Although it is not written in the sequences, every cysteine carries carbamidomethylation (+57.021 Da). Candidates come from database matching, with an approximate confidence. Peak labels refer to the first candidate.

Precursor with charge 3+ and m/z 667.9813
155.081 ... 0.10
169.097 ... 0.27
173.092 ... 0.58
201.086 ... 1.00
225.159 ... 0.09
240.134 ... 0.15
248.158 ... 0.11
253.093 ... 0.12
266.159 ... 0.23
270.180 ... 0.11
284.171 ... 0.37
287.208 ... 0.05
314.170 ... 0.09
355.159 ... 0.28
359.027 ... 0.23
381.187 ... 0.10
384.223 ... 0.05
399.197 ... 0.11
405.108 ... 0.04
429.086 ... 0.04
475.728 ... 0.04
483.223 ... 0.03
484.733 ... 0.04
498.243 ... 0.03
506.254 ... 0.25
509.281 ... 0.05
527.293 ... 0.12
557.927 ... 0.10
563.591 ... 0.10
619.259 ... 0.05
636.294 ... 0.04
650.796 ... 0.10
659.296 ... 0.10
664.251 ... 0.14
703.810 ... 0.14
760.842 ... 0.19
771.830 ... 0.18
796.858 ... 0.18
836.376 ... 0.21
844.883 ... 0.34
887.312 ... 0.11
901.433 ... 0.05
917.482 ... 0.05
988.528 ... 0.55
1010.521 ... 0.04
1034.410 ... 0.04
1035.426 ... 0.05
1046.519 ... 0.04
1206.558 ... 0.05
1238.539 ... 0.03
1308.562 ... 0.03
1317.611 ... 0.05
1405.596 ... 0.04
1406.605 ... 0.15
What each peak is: 169.097 -> internal-PA | 173.092 -> a2 | 201.086 -> b2 | 240.134 -> internal-PAA | 253.093 -> internal-DH | 266.159 -> y2-H2O | 284.171 -> y2 | 314.170 -> b3 | 355.159 -> internal-PAAD | 381.187 -> y3-H2O | 399.197 -> y3 | 405.108 -> internal-CED | 509.281 -> y4-H2O | 527.293 -> y4 | 563.591 -> y14+++ | 659.296 -> y10-NH3++ | 760.842 -> y12++ | 836.376 -> y14-NH3++ | 844.883 -> y14++ | 901.433 -> y15++ | 917.482 -> y7 | 1046.519 -> y8 | 1206.558 -> y9
Top hit: AELPAADQCEDFKKDHK
Confidence: secure, 99%
Also possible: nothing close
Modified residues: only the fixed ones; Elemental formula: C85H132N24O30S; Monoisotopic mass: 2000.9262 Da; Mass error: -2.1 ppm; Explained intensity: 59%; Bond coverage: 9 of 16; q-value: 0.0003; Observed mass: 2000.922 Da

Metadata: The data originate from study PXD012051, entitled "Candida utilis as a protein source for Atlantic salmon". Sample source (organism): Salmo salar. Sample details: material: blood plasma. Proteins were digested with trypsin. Mass spectrometer: Q Exactive.